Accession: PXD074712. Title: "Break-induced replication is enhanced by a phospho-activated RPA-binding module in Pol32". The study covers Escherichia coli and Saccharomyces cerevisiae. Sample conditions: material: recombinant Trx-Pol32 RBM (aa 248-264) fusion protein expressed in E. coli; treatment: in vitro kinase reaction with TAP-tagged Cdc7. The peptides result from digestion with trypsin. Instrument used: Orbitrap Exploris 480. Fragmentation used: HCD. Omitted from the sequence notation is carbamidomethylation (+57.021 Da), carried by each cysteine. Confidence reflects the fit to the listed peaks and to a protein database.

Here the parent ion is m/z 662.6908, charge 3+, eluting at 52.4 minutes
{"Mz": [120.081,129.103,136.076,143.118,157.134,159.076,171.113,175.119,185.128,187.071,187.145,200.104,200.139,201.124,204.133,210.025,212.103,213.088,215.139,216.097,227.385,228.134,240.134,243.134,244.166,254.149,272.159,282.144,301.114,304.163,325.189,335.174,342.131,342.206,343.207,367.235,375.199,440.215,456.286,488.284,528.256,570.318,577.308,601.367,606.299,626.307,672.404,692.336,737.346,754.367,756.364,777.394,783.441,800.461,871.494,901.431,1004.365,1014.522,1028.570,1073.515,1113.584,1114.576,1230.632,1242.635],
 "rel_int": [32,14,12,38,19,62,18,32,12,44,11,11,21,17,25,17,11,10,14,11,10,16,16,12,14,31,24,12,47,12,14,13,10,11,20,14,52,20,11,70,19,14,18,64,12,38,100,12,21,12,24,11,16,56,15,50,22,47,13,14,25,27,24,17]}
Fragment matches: y1 175.119; y2 304.163; y3 375.199; y4 488.284; y5 601.367; y6 672.404; y7 800.461; y9 1028.570; y11 1230.632; b2 171.113; b3 272.159; b5 456.286; b11 1073.515; y7-17 783.441; b3-18 254.149; b4-18 367.235; a2 143.118; a3 244.166
Rank 1: GLTLATAQSDDLQALLAER (high, 99%)
Formula: C84H144N24O31
Matched intensity: 39%
From protein: Tyrosine recombinase XerD (xerD, Q8X574)
Measured neutral mass: 1985.051 Da